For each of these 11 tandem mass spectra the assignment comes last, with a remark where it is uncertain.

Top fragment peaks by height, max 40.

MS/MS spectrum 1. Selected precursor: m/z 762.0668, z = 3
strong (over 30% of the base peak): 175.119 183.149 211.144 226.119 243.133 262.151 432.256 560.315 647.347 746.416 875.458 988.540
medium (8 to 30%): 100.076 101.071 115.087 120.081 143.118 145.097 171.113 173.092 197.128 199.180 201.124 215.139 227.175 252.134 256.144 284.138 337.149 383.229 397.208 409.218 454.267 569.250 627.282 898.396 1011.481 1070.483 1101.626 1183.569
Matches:
1) ATPLADM[Oxidation]T[Formyl]PQLLLEVSQGLSR [75%]
2) ATPLADMT[Formyl]P[Oxidation]QLLLEVSQGLSR [10%]
The fragments leave the site open.
Precursor neutral mass: 2283.179 Da
Assigned peaks (first sequence):
y6: 647.347
y8: 875.458
y7: 746.416
y9: 988.540
y2: 262.151
y4: 432.256
internal PL: 211.144
y1: 175.119
internal LE: 243.133
internal PQ: 226.119
internal PL-CO: 183.149
y5: 560.315
y10: 1101.626
b10: 1070.483
b2: 173.092
internal LL-CO: 199.180
internal LE-CO: 215.139
internal LL: 227.175
internal GL: 171.113
a2: 145.097
b5: 454.267
immonium Q: 101.071
b11: 1183.569
internal PLAD: 397.208
internal GL-CO: 143.118
internal LS: 201.124
b4: 383.229
b3-H2O: 252.134

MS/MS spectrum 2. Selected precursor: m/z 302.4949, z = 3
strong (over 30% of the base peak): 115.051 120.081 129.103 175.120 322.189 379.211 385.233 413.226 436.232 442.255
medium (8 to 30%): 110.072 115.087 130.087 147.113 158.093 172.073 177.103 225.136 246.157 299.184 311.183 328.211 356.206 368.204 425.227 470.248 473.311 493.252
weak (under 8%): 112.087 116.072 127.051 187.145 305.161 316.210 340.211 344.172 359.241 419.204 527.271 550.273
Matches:
1) GR[Dimethyl]GGGGGGFR [85%]
Formula: C37H60N16O11
Monoisotopic mass: 904.4627 Da
Error: +0.1 ppm
Precursor neutral mass: 904.463 Da
Assigned peaks:
y1: 175.120
internal GG: 115.051
y3: 379.211
y2: 322.189
immonium F: 120.081
y4: 436.232
a5: 385.233
b5: 413.226
a6: 442.255
b6: 470.248
a4: 328.211
b4: 356.206
y1-NH3: 158.093
y5: 493.252
b3: 299.184
b2-NH3: 225.136
internal GGG: 172.073
immonium R-NH3: 112.087
b7: 527.271
y6: 550.273
y2-NH3: 305.161
y4-NH3: 419.204

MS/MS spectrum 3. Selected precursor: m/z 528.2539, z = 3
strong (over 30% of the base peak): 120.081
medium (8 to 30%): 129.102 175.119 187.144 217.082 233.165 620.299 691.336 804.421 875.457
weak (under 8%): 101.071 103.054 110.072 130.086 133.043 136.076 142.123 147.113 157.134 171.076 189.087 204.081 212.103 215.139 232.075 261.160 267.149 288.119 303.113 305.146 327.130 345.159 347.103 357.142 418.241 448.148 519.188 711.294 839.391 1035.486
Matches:
1) FLTDAC[Carbamidomethyl]ALASDK[Formyl]SR [65%]
2) FLTDAC[Carbamidomethyl]ALASDKS[Formyl]R [25%]
The fragments leave the site open.
Precursor neutral mass: 1581.740 Da
Assigned peaks (first sequence):
immonium F: 120.081
a2: 233.165
internal LT-CO: 187.144
y6: 691.336
y1: 175.119
internal TD: 217.082
y7: 804.421
y5: 620.299
y8: 875.457
immonium C(cam): 133.043
y3: 418.241
b2: 261.160
internal AC[Carbamidomethyl]: 232.075
internal TDA: 288.119
internal LT: 215.139
y9: 1035.486
internal AC[Carbamidomethyl]A: 303.113
internal AC[Carbamidomethyl]-CO: 204.081
internal TD-CO: 189.087
internal DAC[Carbamidomethyl]: 347.103
internal TDAC[Carbamidomethyl]: 448.148
internal C[Carbamidomethyl]AL: 345.159

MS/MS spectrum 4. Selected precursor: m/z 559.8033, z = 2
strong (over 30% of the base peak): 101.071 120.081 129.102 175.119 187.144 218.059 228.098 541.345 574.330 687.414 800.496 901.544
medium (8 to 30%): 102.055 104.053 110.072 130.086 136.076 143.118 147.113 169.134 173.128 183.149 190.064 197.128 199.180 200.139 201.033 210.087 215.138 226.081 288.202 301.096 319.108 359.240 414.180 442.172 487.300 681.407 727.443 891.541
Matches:
1) GC[Carbamidomethyl]TLLSQALR [99%]
Formula: C46H83N15O15S
Monoisotopic mass: 1117.5914 Da
Error: +0.6 ppm
Precursor neutral mass: 1117.592 Da
Assigned peaks:
y5: 574.330
y6: 687.414
y8: 901.544
y1: 175.119
y7: 800.496
b2: 218.059
immonium Q: 101.071
internal TL-CO: 187.144
b3-H2O: 301.096
b3: 319.108
internal TL-H2O: 197.128
a2: 190.064
internal TL: 215.138
y4: 487.300
y3: 359.240
y2: 288.202
b4-H2O: 414.180

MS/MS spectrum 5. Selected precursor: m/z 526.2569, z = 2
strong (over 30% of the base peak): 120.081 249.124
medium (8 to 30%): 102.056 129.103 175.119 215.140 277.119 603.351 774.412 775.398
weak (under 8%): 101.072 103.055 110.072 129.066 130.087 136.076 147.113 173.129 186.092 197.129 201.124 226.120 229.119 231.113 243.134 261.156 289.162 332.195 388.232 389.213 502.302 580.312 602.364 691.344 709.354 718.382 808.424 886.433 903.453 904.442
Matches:
1) FEGDTLVN[Deamidated]R [75%]
Precursor neutral mass: 1050.499 Da
Assigned peaks:
immonium F: 120.081
a2: 249.124
y7: 775.398
internal TL: 215.140
y1: 175.119
b2: 277.119
immonium E: 102.056
y5: 603.351
y8: 904.442
internal TL-H2O: 197.129
y3: 389.213
y4: 502.302
y8-H2O: 886.433
y6: 718.382

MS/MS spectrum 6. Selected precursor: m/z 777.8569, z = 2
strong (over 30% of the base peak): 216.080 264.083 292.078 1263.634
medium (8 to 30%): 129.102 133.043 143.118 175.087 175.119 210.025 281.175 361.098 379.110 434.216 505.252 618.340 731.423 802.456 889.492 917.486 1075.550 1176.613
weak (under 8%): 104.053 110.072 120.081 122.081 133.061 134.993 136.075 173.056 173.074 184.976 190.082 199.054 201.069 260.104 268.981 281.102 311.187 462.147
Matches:
1) C[Carbamidomethyl]MSTS[Formyl]ASALLAC[Carbamidomethyl]VR [55%]
2) C[Carbamidomethyl]MSTSAS[Formyl]ALLAC[Carbamidomethyl]VR [35%]
The fragments leave the site open.
Precursor neutral mass: 1553.699 Da
Assigned peaks (first sequence):
a2: 264.083
y12: 1263.634
b2: 292.078
y10: 1075.550
y4: 505.252
a1: 133.043
y11: 1176.613
b3: 379.110
y5: 618.340
y7: 802.456
y6: 731.423
y1: 175.119
y3: 434.216
y8: 889.492
b3-H2O: 361.098
immonium M: 104.053
b4-H2O: 462.147
internal C[Carbamidomethyl]V: 260.104

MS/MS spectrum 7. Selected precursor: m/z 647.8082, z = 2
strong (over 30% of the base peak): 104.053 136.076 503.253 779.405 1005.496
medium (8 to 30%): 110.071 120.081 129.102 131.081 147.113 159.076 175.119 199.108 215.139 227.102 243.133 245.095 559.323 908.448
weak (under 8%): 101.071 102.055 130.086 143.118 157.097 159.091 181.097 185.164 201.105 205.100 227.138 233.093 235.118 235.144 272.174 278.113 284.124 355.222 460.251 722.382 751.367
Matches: not identified
Precursor neutral mass: 1293.602 Da

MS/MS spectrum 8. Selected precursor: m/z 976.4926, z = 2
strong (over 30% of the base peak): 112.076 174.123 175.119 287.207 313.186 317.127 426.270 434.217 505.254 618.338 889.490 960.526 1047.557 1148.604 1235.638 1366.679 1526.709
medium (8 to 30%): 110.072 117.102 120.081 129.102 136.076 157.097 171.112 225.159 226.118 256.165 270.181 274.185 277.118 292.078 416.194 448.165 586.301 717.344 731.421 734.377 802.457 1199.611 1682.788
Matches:
1) LGVK[Formyl]C[Carbamidomethyl]MSTSASALLAC[Carbamidomethyl]VR [90%]
Formula: C80H142N24O26S3
Monoisotopic mass: 1950.9689 Da
Error: +0.9 ppm
Precursor neutral mass: 1950.971 Da
Assigned peaks:
y12: 1235.638
y11: 1148.604
y10: 1047.557
y14: 1526.709
y13: 1366.679
y8: 889.490
y4: 505.254
y1: 175.119
y5: 618.338
internal K[Formyl]C[Carbamidomethyl]: 317.127
y9: 960.526
y3: 434.217
b4: 426.270
internal GVK[Formyl]: 313.186
y7: 802.457
b3: 270.181
internal GV-CO: 129.102
y6: 731.421
internal VK[Formyl]: 256.165
b2: 171.112
y2: 274.185
internal GV: 157.097
b5: 586.301
internal K[Formyl]C[Carbamidomethyl]M: 448.165
internal VK[Formyl]C[Carbamidomethyl]: 416.194
internal C[Carbamidomethyl]M: 292.078
b6: 717.344
y15: 1682.788

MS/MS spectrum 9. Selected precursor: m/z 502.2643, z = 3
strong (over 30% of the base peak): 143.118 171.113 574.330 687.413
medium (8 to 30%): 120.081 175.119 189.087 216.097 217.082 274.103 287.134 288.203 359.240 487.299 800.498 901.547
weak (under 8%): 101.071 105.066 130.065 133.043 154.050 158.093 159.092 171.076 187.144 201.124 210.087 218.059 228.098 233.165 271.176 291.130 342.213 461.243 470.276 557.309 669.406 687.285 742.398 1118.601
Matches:
1) AVSEGC[Carbamidomethyl]TLLSQALR [99%]
Formula: C62H109N19O22S
Monoisotopic mass: 1503.7715 Da
Error: -0.3 ppm
Precursor neutral mass: 1503.771 Da
Assigned peaks:
a2: 143.118
y5: 574.330
y6: 687.413
b2: 171.113
y1: 175.119
y3: 359.240
internal SE: 217.082
y4: 487.299
internal SE-CO: 189.087
y7: 800.498
internal SEG: 274.103
y8: 901.547
internal SQA: 287.134
internal SQ: 216.097
y2: 288.203
y1-NH3: 158.093
y10: 1118.601
y3-NH3: 342.213
immonium C(cam): 133.043
immonium Q: 101.071
y4-NH3: 470.276
y2-NH3: 271.176
internal LS: 201.124
y6-H2O: 669.406
y5-NH3: 557.309
internal GC[Carbamidomethyl]: 218.059

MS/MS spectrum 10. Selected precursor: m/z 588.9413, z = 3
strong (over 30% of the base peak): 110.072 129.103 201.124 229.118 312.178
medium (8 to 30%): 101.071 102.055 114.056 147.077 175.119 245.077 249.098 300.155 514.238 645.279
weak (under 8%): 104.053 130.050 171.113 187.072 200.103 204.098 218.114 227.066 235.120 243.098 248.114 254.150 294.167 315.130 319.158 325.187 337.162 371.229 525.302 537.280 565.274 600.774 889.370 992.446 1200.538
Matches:
1) DLAQHP[Oxidation]DGGAK[Methyl]MSDHR [35%]
Precursor neutral mass: 1763.802 Da
Assigned peaks:
y2: 312.178
a2: 201.124
immonium H: 110.072
b2: 229.118
y1: 175.119
y5: 645.279
immonium Q: 101.071
y4: 514.238
b3: 300.155
b5: 565.274
internal AQH: 337.162
immonium M: 104.053
b9-H2O: 889.370
a5: 537.280
y11: 1200.538
y11^2: 600.774
y2-H2O: 294.167
internal AQ: 200.103

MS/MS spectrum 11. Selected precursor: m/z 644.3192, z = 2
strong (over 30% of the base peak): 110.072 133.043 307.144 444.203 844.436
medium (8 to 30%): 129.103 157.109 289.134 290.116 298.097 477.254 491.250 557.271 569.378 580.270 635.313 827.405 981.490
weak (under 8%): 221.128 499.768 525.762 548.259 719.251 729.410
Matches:
1) R[Methyl]LVSVC[Carbamidomethyl]DHC[Carbamidomethyl]K [35%]
Precursor neutral mass: 1286.624 Da
Assigned peaks:
b7: 844.436
immonium H: 110.072
y2: 307.144
y3: 444.203
immonium C(cam): 133.043
b8: 981.490
precursor-H2O^2: 635.313
b8^2: 491.250
internal HC[Carbamidomethyl]: 298.097
y2-H2O: 289.134
y2-NH3: 290.116
b5: 569.378
b7-NH3: 827.405
y1-H2O: 129.103
b6: 729.410

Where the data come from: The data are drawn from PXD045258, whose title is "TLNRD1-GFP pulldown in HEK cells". The sample originates from Homo sapiens. Experimental condition: strain: HEK293T; material: cell lysate; genotype: transient expression of GFP-TLNRD1; treatment: GFP-TLNRD1 bait; medium: DMEM with 10% fetal bovine serum; extract: GFP-Trap pulldown. Proteins were digested with trypsin. Precursors were fragmented using HCD; instrument: Orbitrap Fusion Lumos.